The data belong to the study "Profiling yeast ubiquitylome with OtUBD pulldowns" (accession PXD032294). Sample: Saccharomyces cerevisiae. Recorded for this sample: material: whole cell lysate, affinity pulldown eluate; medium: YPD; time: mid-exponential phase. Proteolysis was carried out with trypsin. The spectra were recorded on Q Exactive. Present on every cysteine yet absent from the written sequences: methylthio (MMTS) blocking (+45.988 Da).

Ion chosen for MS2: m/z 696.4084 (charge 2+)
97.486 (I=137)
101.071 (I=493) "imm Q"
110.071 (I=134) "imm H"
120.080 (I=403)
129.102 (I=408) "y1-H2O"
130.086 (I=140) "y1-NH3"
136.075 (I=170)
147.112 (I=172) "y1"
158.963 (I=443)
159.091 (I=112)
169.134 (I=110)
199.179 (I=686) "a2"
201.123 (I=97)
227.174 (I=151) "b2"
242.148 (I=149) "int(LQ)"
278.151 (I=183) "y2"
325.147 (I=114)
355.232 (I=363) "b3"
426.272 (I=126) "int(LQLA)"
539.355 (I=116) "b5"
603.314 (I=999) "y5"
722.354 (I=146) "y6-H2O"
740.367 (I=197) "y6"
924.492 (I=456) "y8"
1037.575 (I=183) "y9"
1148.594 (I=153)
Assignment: LLQLALHPVEMK - almost certain
Molecular formula: C64H110N16O16S
Precursor error: +1.2 ppm
Share of listed intensity explained: 75%
Backbone bonds with an ion: 8 of 11
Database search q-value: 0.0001
Taxon: Saccharomyces cerevisiae
Observed mass: 1390.802 Da
Residues the ladder does not order: P8-E10